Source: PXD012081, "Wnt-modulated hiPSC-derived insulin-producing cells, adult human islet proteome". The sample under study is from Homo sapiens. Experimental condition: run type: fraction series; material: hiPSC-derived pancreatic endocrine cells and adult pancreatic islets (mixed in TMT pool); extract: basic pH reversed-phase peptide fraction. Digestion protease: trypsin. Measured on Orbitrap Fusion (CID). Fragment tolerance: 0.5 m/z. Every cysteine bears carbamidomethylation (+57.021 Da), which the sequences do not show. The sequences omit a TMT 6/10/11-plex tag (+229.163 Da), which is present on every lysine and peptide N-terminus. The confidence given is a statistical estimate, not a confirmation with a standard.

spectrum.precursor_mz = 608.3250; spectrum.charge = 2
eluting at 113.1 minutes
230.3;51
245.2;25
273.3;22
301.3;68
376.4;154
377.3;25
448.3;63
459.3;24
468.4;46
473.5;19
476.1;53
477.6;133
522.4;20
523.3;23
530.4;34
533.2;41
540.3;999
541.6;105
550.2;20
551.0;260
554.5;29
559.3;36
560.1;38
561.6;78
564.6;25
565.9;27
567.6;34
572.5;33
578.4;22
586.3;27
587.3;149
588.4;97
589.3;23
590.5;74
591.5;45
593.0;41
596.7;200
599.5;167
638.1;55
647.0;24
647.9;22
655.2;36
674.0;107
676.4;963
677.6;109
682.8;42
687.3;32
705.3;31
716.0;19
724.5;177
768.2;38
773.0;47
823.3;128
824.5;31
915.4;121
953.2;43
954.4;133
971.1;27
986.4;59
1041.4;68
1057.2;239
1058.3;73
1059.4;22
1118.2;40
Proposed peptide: AFIDFMSR
Confidence in the match: almost certain
PTMs: only the fixed ones; Calculated mass: 1214.6321 Da; Intensity explained: 48%; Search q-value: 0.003; Termini: one end was not made by the enzyme; Order not fixed by the main ion series: none
Fragment matches:
y(4)	540.3
y(5)	655.2
y(6)	768.2
y(7)	915.4
b(1)	301.3
b(2)	448.3
b(4)	676.4
b(5)	823.3
b(6)	954.4
b(7)	1041.4
y(2)-NH3	245.2
y(4)-H2O	522.4
y(4)-NH3	523.3
a(1)	273.3
precursor-H2O^2	599.5
b(5)+i	824.5